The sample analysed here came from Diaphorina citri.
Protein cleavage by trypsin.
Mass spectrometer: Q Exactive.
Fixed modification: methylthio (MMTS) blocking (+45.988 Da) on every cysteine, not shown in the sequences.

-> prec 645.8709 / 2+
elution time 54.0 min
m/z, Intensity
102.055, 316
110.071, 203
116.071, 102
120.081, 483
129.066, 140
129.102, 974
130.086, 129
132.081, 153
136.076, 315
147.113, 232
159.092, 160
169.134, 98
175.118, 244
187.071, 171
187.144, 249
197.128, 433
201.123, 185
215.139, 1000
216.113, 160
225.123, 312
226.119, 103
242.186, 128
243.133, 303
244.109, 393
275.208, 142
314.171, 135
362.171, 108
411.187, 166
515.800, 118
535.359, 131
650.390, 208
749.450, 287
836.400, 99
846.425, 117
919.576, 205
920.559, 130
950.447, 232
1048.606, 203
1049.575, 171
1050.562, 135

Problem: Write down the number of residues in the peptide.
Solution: 11 residues long.

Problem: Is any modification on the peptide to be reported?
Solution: The answer is no.

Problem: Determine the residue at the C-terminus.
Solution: Residue: lysine (K).

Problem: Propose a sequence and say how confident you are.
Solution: EIEGIVDFLKK
ID confidence: 0.99

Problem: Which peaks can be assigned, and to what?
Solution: {"215.139": "a2", "129.102": "y1-H2O", "120.081": "imm(F)", "102.055": "a1", "225.123": "b2-H2O", "243.133": "b2", "749.450": "y6", "147.113": "y1", "650.390": "y5", "919.576": "y8", "1048.606": "y9", "187.071": "internal EG", "411.187": "b4-H2O", "275.208": "y2", "535.359": "y4", "130.086": "y1-NH3", "242.186": "internal LK", "515.800": "y9-H2O(2+)", "362.171": "internal VDF"}

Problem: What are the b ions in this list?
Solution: b2.

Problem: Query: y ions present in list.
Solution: y1, y2, y4, y5, y6, y8 and y9.

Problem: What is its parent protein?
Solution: Triosephosphate isomerase (LOC103511512, A0A1S4EEH3), residues 19 to 29.

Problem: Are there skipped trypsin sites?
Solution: Number missed: 1, directly after K10.